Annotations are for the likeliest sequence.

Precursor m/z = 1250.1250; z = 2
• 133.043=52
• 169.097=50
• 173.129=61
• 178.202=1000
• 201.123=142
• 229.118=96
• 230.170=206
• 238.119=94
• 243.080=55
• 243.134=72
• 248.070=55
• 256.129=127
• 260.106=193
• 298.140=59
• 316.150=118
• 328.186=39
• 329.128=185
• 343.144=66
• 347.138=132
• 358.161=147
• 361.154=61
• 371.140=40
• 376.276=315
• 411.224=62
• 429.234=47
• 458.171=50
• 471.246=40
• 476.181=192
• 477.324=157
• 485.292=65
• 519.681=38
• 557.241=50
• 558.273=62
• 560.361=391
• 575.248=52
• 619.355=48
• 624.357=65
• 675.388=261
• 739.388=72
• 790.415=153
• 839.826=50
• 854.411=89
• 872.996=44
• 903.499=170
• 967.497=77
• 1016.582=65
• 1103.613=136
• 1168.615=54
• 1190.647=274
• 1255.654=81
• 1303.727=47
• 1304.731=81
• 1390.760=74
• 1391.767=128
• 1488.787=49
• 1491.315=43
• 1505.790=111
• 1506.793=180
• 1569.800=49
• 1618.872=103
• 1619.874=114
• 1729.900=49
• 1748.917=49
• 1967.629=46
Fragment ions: 133.04 -> imm. C(cam), 230.17 -> tag ion, 260.11 -> b2, 329.13 -> b3-H2O, 347.14 -> b3, 376.28 -> y1, 477.32 -> y2, 557.24 -> b5-H2O, 560.36 -> y3-CH4SO, 575.25 -> b5, 624.36 -> y3, 675.39 -> y4-CH4SO, 739.39 -> y4, 790.42 -> y5-CH4SO, 854.41 -> y5, 903.50 -> y6-CH4SO, 967.50 -> y6, 1016.58 -> y7-CH4SO, 1103.61 -> y8-CH4SO, 1190.65 -> y9-CH4SO, 1303.73 -> y10-CH4SO, 1390.76 -> y11-CH4SO, 1505.79 -> y12-CH4SO, 1506.79 -> y12-CH4SO 13C, 1569.80 -> y12, 1618.87 -> y13-CH4SO, 1619.87 -> y13-CH4SO 13C
Candidate sequences:
#1 VC[Carbamidomethyl]SIDLEIDSLSSLLDDM[Oxidation]TK[TMT6plex], secure
PTMs: carbamidomethylation on C2, oxidation on M18 and a TMT 6/10/11-plex tag on K20 | Bond coverage: 10 of 19 | Protein match: Zyxin (Zyx, Q62523) | Neutral mass: 2498.235 Da | Order taken from the database: V1-C2, I4-D5, L6-I8, D9-L14

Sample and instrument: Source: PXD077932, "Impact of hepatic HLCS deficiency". The sample was sourced from Mus musculus. Recorded for this sample: run type: fraction series; material: liver; genotype: Hlcs floxed; time: 24 h fasted; tmt mix: eGFP-injected control and iCre-injected Hlcs liver knockout; fraction: 15. The peptides come from proteins digested with trypsin. For these measurements the instrument was Orbitrap Fusion Lumos and fragmentation was done by HCD.